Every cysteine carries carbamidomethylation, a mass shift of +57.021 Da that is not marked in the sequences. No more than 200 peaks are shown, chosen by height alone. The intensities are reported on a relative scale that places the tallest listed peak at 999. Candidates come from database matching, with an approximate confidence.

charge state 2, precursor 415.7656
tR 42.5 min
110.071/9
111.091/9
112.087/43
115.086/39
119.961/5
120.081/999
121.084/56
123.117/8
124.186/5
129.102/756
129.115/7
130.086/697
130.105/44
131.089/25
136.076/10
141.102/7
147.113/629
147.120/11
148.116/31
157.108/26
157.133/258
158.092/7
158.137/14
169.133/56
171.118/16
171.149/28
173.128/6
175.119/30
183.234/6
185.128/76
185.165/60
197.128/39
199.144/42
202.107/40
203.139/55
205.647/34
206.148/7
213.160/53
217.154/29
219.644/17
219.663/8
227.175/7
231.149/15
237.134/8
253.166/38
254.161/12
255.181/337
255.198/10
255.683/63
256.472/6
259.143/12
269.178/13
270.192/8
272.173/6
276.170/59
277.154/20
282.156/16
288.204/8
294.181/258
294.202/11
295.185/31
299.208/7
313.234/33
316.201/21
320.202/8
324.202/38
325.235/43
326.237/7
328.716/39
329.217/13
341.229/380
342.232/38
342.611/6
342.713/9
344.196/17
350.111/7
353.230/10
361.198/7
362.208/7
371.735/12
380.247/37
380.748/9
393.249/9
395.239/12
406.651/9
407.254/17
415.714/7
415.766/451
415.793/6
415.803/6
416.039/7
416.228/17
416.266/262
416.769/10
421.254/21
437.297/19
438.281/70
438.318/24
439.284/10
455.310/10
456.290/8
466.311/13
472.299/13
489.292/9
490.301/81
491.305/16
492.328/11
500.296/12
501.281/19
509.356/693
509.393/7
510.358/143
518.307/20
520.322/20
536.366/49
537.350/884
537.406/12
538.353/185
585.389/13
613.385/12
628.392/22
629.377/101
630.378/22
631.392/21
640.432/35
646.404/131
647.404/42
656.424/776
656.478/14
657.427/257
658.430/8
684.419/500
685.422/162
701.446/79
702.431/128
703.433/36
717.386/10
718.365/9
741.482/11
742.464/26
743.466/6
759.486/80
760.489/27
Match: ALRPVFK [firm]
Mods: none
Chemical formula: C40H67N11O8
Intensity explained: 81%
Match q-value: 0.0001
Source protein: Guanine nucleotide-binding protein subunit beta-5 (GNB5, A0AAA9TXR3)
Protein positions: 21-27
Organism: Bos taurus
Order taken from the database: none
Ion assignments: 147.113 y1; 294.181 y2; 393.249 y3; 490.301 y4; 646.404 y5; 759.486 y6; 380.247 y6 2+; 185.128 b2; 341.229 b3; 438.281 b4; 219.644 b4 2+; 537.350 b5; 269.178 b5 2+; 684.419 b6; 342.713 b6 2+; 129.102 y1-H2O; 130.086 y1-NH3; 276.170 y2-H2O; 277.154 y2-NH3; 629.377 y5-NH3; 742.464 y6-NH3; 371.735 y6-NH3 2+; 324.202 b3-NH3; 421.254 b4-NH3; 520.322 b5-NH3; 157.133 a2; 313.234 a3; 509.356 a5; 656.424 a6; 407.254 prec-NH3 2+; 415.766 prec 2+; 169.133 internal PV-CO; 197.128 internal PV; 254.161 internal RP; 270.192 internal LR; 344.196 internal PVF; 353.230 internal RPV; 466.311 internal LRPV; 500.296 internal RPVF; 112.087 immonium R-NH3; 120.081 immonium F; 129.115 immonium R; 121.084 immonium F 13C; 130.105 y1-H2O 13C; 131.089 y1-NH3 13C; 148.116 y1 13C; 158.137 a2 13C; 295.185 y2 13C; 342.232 b3 13C; 380.748 y6 2+ 13C; 439.284 b4 13C; 491.305 y4 13C; 510.358 a5 13C; 538.353 b5 13C; 630.378 y5-NH3 13C; 647.404 y5 13C; 657.427 a6 13C; 658.430 a6 13C2; 685.422 b6 13C; 743.466 y6-NH3 13C; 760.489 y6 13C

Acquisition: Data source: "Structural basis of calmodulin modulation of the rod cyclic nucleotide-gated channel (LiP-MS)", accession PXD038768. Sampled organism(s): Bos taurus. Conditions of this sample: material: rod outer segment membranes. For digestion, trypsin was used. Fragmentation by HCD; spectra measured on Orbitrap Exploris 480.